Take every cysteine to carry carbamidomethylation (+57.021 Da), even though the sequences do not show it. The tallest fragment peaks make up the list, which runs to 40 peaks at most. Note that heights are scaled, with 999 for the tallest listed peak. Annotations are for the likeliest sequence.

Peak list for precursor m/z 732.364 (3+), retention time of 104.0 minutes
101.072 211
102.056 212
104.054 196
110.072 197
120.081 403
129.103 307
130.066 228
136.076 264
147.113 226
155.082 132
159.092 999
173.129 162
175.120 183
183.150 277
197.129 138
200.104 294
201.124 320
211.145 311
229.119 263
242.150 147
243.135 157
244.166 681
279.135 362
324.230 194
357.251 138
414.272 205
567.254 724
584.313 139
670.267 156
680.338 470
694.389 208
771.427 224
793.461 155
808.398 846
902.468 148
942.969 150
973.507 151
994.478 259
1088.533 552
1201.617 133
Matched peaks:
| m/z | ion |
|---|---|
| 147.11 | y1 |
| 244.17 | y2 |
| 357.25 | y3 |
| 414.27 | y4 |
| 771.43 | y7 |
| 902.47 | y8 |
| 973.51 | y9 |
| 1088.53 | y10 |
| 1201.62 | y11 |
| 567.25 | b5 |
| 680.34 | b6 |
| 808.40 | b7 |
| 994.48 | b8 |
| 129.10 | y1-H2O |
| 183.15 | internal LP-CO |
| 201.12 | internal LN[+0.9840]-CO |
| 211.15 | internal LP |
| 229.12 | internal LN[+0.9840] |
| 242.15 | internal IQ |
| 243.14 | internal EI |
| 101.07 | Q immonium |
| 102.06 | E immonium |
| 104.05 | M immonium |
| 110.07 | H immonium |
| 159.09 | W immonium |
ID: HTDNVIQWLN[+0.9840]AMDEIGLPK
Estimated confidence: very high, 99%
Mods: deamidation on N10; Elemental formula: C97H151N25O31S; Calculated monoisotopic mass: 2194.0729 Da; Matched intensity: 73%; Protein match: Ras GTPase-activating-like protein IQGAP1 (IQGAP1, P46940); Protein positions: 112-130; Protein's organism: Homo sapiens; Neutral mass: 2194.070 Da

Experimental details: Source species: Homo sapiens. The enzyme used for digestion was trypsin. Precursor fragmentation: HCD.